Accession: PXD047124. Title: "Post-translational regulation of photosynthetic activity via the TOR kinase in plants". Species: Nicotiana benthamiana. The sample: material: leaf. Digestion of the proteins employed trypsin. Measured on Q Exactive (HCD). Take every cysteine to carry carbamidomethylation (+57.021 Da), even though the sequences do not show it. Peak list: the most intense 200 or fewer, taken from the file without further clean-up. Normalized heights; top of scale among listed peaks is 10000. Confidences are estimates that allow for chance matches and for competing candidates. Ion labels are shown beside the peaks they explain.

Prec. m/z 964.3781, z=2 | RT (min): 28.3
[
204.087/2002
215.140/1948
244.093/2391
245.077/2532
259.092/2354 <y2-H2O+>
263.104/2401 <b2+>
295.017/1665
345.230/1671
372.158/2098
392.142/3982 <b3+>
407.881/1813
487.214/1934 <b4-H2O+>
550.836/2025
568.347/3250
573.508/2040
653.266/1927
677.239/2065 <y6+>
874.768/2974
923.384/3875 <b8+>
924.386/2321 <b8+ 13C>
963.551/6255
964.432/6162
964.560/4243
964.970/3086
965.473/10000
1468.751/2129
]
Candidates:
1. FDELM[Oxidation]AAEAEQNGDNEE | 0.90
Modifications: oxidation on M5
Molecular formula: C77H114N20O36S
Intensity explained: 24%
Cleavages seen: 4 of 16
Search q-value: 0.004
Neutral mass: 1926.742 Da
Order not fixed by the main ion series: F1-D2, L4-E8, A9-Q11, N12-E17